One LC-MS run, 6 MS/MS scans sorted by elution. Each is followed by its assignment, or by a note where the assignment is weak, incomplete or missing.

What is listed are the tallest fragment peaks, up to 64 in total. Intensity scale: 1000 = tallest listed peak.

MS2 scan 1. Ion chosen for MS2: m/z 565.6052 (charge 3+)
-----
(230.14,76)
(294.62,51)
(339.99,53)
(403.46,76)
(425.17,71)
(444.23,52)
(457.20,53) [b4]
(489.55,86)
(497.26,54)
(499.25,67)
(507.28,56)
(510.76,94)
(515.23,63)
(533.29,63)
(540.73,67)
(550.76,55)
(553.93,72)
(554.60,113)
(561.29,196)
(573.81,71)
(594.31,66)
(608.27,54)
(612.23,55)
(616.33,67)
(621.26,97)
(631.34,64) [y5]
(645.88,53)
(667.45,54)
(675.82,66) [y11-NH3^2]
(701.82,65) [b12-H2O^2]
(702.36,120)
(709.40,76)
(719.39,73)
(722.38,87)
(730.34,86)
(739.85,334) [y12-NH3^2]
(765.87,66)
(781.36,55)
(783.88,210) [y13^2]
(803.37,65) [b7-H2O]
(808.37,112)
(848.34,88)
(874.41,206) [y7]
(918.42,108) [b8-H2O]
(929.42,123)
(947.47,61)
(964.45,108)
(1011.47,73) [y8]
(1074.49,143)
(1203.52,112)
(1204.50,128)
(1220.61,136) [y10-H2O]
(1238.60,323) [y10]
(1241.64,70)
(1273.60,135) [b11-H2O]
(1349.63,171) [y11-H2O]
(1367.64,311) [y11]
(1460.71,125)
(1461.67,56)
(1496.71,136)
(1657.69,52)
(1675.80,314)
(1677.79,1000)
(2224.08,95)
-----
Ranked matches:
  QAQENLHDQVQEQK, 90%
Error: -4.8 ppm | Source protein: Early endosome antigen 1 (EEA1, Q15075)

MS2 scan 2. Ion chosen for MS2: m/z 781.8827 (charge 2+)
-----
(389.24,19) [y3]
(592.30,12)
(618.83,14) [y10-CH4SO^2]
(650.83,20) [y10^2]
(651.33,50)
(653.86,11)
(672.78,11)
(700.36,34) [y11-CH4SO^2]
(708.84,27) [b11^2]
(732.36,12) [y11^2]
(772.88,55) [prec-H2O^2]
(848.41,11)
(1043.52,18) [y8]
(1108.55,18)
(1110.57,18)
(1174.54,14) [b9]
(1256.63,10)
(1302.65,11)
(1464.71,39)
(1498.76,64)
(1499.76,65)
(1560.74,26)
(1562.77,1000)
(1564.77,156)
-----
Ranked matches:
  VYKEM[Oxidation]YKTDLEK, 90%
Error: -12.1 ppm

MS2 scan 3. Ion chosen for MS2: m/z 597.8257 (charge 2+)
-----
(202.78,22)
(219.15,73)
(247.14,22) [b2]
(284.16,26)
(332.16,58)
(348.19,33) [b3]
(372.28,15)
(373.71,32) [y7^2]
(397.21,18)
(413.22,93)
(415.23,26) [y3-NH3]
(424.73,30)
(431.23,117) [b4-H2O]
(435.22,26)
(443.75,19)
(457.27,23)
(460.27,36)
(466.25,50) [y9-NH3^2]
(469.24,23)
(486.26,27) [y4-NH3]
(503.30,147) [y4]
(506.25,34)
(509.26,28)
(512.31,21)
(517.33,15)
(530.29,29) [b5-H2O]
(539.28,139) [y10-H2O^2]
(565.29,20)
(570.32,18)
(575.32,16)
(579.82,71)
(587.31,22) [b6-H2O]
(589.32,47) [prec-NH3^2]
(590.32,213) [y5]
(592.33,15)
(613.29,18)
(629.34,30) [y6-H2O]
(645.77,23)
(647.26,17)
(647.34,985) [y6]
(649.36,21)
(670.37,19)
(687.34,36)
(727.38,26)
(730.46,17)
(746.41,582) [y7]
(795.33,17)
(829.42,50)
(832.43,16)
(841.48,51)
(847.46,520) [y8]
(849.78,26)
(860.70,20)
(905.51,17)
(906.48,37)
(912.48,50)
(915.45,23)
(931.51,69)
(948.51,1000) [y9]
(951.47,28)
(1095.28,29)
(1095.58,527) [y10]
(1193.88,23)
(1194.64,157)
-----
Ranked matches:
  VFTTVGSAEKR, 99%
Error: -3.0 ppm | Source protein: Fatty acid synthase (FASN, P49327)

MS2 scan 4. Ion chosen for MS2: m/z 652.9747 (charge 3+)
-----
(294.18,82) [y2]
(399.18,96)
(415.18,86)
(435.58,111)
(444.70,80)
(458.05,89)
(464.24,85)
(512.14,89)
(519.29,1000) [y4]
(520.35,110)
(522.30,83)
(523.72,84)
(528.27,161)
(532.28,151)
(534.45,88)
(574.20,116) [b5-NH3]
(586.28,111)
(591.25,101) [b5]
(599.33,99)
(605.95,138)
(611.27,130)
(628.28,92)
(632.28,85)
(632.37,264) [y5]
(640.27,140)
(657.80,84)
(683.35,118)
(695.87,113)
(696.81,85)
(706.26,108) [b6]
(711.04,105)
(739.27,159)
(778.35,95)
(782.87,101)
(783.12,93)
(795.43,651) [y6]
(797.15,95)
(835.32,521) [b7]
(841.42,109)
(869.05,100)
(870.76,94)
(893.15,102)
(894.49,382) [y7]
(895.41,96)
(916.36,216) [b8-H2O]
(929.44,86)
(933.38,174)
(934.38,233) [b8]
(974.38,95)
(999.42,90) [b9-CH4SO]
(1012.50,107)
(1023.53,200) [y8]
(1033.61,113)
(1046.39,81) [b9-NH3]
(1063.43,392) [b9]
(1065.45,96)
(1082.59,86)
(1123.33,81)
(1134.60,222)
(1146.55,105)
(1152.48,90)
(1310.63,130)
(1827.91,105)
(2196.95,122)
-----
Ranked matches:
  DKM[Oxidation]AEDEVEVYIPQFK, 99%
Error: -8.4 ppm | Source protein: Plasminogen activator inhibitor 2 (SERPINB2, P05120)

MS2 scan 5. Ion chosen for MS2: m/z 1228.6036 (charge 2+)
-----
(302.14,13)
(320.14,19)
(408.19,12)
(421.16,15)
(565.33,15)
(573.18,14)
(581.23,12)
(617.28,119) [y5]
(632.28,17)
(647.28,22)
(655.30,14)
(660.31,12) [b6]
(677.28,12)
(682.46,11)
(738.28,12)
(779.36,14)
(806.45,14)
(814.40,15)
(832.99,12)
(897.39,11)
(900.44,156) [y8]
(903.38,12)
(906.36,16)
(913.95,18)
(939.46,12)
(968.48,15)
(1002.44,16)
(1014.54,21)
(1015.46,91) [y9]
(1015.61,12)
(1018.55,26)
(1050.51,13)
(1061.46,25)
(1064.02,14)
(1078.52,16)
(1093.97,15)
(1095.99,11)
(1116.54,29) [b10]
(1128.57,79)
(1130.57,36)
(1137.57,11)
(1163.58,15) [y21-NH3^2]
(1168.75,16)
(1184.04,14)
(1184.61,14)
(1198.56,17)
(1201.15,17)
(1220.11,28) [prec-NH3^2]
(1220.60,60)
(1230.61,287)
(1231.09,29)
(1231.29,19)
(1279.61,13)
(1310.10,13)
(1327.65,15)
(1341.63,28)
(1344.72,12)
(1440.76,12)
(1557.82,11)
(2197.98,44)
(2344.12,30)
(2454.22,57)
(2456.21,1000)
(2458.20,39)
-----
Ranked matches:
  LNNNGFEDIVIVIDPSVPEDEK, 60%

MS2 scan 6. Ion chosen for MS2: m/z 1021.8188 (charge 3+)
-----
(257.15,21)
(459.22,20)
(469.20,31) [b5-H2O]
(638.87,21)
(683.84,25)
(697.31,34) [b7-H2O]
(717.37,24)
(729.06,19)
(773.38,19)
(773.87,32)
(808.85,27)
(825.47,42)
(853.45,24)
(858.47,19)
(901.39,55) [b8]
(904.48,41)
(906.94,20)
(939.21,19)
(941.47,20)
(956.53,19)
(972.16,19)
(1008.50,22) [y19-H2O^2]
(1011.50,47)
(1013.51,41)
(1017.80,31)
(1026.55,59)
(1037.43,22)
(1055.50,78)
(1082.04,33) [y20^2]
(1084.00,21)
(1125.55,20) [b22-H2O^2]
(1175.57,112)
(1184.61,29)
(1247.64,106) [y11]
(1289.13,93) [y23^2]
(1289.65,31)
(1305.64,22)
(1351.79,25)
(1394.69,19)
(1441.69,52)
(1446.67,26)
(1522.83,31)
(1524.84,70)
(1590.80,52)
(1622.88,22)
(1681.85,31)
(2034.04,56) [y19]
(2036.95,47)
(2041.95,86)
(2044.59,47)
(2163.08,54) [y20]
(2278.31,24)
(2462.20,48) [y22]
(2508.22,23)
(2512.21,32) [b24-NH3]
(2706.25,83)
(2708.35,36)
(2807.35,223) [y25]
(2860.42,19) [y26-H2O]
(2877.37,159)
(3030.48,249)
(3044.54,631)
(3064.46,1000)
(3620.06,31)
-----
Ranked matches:
  NAATEDLWESLENASGKPIAAVM[Oxidation]NTWTK, 60%

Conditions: Species: Homo sapiens. Biopsies lysed in HEN buffer with NBF-Cl; persulfidated proteins enriched (dimedone-based switch) or total proteome after methanol/chloroform precipitation; trypsin digestion, HLB desalting; nanoLC C18 gradient, timsTOF Pro 2 PASEF DDA; PEAKS Online. Sample conditions: material: esophageal biopsy. The proteins had been digested by trypsin. Note that the instrument was timsTOF Pro 2.